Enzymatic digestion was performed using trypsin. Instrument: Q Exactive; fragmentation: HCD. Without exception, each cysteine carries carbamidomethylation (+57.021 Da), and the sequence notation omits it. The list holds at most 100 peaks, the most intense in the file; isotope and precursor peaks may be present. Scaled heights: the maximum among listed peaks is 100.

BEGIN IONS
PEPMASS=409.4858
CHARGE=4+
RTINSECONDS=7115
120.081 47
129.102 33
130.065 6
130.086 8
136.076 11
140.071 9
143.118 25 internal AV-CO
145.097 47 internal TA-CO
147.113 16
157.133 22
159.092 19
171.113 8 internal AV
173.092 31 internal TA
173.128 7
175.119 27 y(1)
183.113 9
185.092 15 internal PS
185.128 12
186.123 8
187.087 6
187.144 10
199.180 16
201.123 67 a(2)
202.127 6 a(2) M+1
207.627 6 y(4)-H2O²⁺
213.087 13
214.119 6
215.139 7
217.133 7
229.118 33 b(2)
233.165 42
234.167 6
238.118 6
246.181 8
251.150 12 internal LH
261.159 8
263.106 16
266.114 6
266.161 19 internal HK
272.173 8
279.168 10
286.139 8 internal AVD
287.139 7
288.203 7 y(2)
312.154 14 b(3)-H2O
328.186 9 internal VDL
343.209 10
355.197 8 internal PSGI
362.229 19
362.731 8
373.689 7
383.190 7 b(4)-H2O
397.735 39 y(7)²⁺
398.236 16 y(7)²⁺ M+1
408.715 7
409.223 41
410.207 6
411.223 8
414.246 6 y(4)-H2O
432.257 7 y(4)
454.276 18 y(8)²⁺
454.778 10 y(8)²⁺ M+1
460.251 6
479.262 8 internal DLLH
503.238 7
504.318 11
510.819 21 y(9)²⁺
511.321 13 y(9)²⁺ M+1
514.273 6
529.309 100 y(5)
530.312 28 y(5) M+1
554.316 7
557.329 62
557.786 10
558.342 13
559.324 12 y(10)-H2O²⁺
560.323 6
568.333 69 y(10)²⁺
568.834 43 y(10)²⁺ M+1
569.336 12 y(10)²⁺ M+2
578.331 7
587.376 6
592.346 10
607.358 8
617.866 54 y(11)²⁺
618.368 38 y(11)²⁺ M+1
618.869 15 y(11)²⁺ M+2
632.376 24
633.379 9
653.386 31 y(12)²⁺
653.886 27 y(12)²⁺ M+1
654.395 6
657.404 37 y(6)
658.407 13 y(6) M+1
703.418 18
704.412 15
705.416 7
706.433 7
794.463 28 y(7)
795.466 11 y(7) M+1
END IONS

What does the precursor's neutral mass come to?
(m/z − 1.00728) × 4 = 1633.914 Da.

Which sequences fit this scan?
VETAVDLLHKPSGIR
Confidence: 99%

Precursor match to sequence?
m/z (calc) = 409.4861; error = -0.6 ppm.

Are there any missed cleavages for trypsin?
No missed sites.

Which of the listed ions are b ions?
b2.

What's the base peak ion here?
The m/z 529.309 peak is y(5), meaning the last 5 residues (PSGIR), charge 1+.